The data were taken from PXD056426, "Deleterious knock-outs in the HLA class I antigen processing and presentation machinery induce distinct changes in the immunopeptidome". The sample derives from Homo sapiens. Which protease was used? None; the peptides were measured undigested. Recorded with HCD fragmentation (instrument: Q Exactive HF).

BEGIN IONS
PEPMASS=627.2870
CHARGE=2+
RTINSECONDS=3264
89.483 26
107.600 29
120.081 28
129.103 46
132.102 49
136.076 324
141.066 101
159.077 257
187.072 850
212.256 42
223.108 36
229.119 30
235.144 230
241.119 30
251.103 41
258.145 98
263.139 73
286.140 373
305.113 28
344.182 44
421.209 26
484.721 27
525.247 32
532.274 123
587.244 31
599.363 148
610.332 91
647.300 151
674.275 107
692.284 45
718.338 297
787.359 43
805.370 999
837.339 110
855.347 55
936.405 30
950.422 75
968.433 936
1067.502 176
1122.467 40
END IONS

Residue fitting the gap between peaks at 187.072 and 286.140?
gap=99.068; residue=valine (V); residue mass=99.068

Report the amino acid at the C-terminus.
It is leucine or isoleucine (L/I).

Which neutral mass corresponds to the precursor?
1252.559 Da, where the mass equals 2 times (m/z − 1.00728).

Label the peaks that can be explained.
805.370 → y7
968.433 → y8
187.072 → b2
286.140 → b3
136.076 → imm. Y
718.338 → y6
159.077 → a2
235.144 → int(VY-CO)
1067.502 → y9
647.300 → y5
532.274 → y4
258.145 → a3
950.422 → y8-H2O
263.139 → int(VY)
132.102 → y1
787.359 → y7-H2O
251.103 → int(YS)
1122.467 → b10
223.108 → int(YS-CO)
525.247 → y9-H2O++
229.119 → y2-H2O
484.721 → y8++
421.209 → int(VYSA)

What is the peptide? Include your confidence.
* GEVYSADREDL (prob. 99%)

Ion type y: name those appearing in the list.
y1, y4, y5, y6, y7, y8 and y9.

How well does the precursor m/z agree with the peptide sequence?
Calculated m/z 627.2859 implies an error of +1.8 ppm.

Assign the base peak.
The peak at m/z 805.370 is y7: the last 7 residues (SADREDL), charge 1+.